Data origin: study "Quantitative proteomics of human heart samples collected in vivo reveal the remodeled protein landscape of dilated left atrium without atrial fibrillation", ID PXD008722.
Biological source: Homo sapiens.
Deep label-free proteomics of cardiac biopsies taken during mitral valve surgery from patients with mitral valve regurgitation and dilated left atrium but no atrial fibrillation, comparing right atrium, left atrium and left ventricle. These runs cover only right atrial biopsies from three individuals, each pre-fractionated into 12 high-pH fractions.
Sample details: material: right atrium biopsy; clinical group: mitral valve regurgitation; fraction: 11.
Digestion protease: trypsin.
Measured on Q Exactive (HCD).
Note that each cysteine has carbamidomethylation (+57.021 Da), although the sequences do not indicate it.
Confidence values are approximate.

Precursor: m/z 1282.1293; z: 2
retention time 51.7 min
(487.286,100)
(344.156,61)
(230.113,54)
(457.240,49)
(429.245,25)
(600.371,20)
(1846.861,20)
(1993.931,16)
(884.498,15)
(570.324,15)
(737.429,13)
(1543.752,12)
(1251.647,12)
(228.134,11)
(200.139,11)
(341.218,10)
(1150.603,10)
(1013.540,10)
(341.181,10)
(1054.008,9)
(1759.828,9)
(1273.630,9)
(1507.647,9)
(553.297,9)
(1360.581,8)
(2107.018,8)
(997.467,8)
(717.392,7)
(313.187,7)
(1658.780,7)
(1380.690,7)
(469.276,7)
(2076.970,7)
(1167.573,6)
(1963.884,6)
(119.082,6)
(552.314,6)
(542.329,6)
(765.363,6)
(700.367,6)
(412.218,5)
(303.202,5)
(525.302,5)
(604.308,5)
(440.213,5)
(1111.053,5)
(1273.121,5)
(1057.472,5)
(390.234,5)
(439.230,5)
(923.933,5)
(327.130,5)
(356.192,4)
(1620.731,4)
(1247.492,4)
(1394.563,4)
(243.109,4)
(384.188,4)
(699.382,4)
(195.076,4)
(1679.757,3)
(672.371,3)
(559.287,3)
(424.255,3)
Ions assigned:
303.202	y3 +GVK
390.234	y4 +S
487.286	y5 +P
600.371	y6 +L
737.429	y7 +H
884.498	y8 +F
1013.540	y9 +E
1150.603	y10 +H
1251.647	y11 +T
1380.690	y12 +E
1543.752	y13 +Y
1658.780	y14 +D
1759.828	y15 +T
1846.861	y16 +S
923.933	y16²⁺
1993.931	y17 +F
997.467	y17²⁺
2107.018	y18 +L
1054.008	y18²⁺
1167.573	y20²⁺ +NI
230.113	b2 +TQ
344.156	b3 +N
457.240	b4 +I
570.324	b5 +L
717.392	b6 +F
1679.757	b14
1963.884	b16 +FH
2076.970	b17 +L
469.276	y5-H2O
327.130	b3-NH3
439.230	b4-H2O
440.213	b4-NH3
552.314	b5-H2O
553.297	b5-NH3
699.382	b6-H2O
700.367	b6-NH3
429.245	a4
542.329	a5
1273.121	precursor-H2O²⁺
200.139	internal NI-CO
228.134	internal NI
243.109	internal QN
341.181	internal PSGV
341.218	internal NIL
356.192	internal QNI
1273.630	precursor-H2O²⁺ iso1
Matches:
  TQNILFSTDYETHEFHLPSGVK: confident
Elemental formula: C116H171N29O37 | Theoretical neutral mass: 2562.2391 Da | Matched intensity: 88% | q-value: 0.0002 | Order not fixed by the main ion series: T1-Q2, G20-K22